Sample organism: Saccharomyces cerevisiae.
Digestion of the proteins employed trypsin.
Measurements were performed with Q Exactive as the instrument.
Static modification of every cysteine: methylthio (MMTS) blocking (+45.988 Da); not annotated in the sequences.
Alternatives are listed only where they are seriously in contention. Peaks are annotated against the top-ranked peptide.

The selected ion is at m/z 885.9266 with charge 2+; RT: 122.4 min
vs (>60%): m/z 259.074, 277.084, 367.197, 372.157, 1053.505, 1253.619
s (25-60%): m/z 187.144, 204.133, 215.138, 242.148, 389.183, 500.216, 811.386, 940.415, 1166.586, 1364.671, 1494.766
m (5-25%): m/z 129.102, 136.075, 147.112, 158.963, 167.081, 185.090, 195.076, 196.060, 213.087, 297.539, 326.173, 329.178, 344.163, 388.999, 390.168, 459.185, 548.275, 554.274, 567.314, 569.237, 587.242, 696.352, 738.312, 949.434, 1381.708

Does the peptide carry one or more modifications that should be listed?
Yes, the peptide carries oxidation on M2.

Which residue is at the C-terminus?
It is lysine (K).

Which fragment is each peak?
{"y(1) +K": 147.11, "y(2) +G": 204.13, "y(3) +Y": 367.20, "y(5) +SI": 567.31, "y(6) +E": 696.35, "y(7) +D": 811.39, "y(8) +E": 940.42, "y(9) +I": 1053.51, "y(10) +I": 1166.59, "y(11) +S": 1253.62, "y(13) +LQ": 1494.77, "b(2) +EM[Oxidation]": 277.08, "b(3) +L": 390.17, "y(1)-H2O": 129.10, "b(2)-CH4SO": 213.09, "b(2)-H2O": 259.07, "b(3)-CH4SO": 326.17, "b(3)-H2O": 372.16, "b(4)-H2O": 500.22, "b(5)-H2O": 587.24, "int. LQ": 242.15, "int. LQS": 329.18, "int. M[Oxidation]LQ": 389.18, "imm Y": 136.08}

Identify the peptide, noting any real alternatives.
EM[Oxidation]LQSIIEDESIYGK [firm, 99%]